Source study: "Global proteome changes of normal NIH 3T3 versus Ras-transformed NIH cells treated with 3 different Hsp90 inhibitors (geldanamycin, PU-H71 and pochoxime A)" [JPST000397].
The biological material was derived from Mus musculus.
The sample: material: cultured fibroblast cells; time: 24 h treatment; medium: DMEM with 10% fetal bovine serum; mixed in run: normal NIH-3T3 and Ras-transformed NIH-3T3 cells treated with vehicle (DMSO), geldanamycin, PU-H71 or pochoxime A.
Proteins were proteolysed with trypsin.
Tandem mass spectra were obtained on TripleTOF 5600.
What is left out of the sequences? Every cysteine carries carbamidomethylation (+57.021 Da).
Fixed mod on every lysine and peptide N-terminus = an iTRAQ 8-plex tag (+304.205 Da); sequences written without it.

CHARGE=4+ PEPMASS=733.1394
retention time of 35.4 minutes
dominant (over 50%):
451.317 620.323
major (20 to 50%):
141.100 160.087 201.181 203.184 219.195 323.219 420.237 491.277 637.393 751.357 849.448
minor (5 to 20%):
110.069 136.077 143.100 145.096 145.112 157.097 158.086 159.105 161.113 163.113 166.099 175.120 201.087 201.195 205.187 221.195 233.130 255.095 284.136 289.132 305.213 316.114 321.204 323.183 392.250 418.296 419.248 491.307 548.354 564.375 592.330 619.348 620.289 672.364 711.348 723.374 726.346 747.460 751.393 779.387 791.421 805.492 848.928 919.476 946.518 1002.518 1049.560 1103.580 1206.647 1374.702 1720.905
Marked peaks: y1 at 451.317; y2 at 637.393; y4 at 805.492; y6 at 1049.560; b1 at 420.237; b2 at 491.277; b3 at 620.323; b4 at 751.357; b9++ at 791.421; b10++ at 848.928; y7-NH3 at 1103.580; y11-H2O++ at 946.518; a1 at 392.250; a3 at 592.330; int(AED) at 316.114; whole tag at 305.213
Possible sequences:
1. DAEMPATEKDLAEDAPWK: very strong, 99%
Modifications: only the fixed ones
Elemental formula: C108[13C]21H205N30[15N]3O41S
Monoisotopic mass: 2928.5307 Da
Precursor error: -0.8 ppm
Backbone bonds with an ion: 10 of 17
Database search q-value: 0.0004
Source protein: Filamin-A (Flna, Q8BTM8)
Position in protein: 25-42
Order taken from the database: P5-K9, L11-A12, E13-D14, A15-P16